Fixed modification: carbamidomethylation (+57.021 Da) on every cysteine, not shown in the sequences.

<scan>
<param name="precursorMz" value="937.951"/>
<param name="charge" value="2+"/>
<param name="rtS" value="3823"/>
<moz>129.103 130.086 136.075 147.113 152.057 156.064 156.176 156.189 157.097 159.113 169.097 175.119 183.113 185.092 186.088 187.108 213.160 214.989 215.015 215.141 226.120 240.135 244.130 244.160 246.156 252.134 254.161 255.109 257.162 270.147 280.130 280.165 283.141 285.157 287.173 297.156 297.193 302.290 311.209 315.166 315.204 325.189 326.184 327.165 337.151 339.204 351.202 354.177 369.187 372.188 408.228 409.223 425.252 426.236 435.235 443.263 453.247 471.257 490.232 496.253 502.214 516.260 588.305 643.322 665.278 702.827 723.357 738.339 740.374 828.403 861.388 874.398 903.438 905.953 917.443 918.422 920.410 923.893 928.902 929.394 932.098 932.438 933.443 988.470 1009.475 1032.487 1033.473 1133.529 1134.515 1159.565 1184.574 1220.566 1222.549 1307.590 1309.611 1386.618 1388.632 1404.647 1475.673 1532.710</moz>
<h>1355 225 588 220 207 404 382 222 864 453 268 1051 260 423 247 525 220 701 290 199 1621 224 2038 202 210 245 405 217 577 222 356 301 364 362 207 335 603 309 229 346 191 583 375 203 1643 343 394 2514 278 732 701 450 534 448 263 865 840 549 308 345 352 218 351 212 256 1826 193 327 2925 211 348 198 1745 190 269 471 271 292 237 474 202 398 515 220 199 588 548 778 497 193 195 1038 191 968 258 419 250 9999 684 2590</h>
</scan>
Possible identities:
* GVSVGAPSSTEYPFSYAR 99%
Modifications: none; Molecular formula: C84H123N21O28; Intensity explained: 60%; Bonds covered: 16 of 17; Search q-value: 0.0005; From protein: Uncharacterized protein (Esi_0317_0029, D7FWX7); Taxon: Ectocarpus siliculosus; Observed mass: 1873.887 Da; Cleavage: one end was not made by the enzyme
Peak identities: [(175.119, "y1"), (246.156, "y2"), (409.223, "y3"), (496.253, "y4"), (643.322, "y5"), (740.374, "y6"), (903.438, "y7"), (1032.487, "y8"), (1133.529, "y9"), (1220.566, "y10"), (1307.590, "y11"), (1404.647, "y12"), (702.827, "y12(2+)"), (1475.673, "y13"), (738.339, "y13(2+)"), (1532.710, "y14"), (157.097, "b2"), (244.130, "b3"), (471.257, "b6"), (226.120, "b3-H2O"), (325.189, "b4-H2O"), (453.247, "b6-H2O"), (129.103, "a2"), (443.263, "a6"), (159.113, "VS-CO internal"), (169.097, "AP internal"), (185.092, "PS internal"), (187.108, "VS internal"), (315.166, "SVGA internal"), (502.214, "PSSTE internal"), (665.278, "PSSTEY internal"), (136.075, "imm. Y")]

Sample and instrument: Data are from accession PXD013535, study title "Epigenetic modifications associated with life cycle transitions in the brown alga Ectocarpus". Sample origin: Ectocarpus siliculosus. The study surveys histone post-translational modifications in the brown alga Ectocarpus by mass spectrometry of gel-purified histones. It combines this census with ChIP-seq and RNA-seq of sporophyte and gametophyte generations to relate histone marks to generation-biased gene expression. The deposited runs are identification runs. Recorded for this sample: strain: Ec32; material: histones from isolated nuclei; extract: acid-extracted histones, SDS-PAGE gel band, protease digest. Peptides were generated by digestion with trypsin. Acquisition: HCD on Q Exactive HF-X.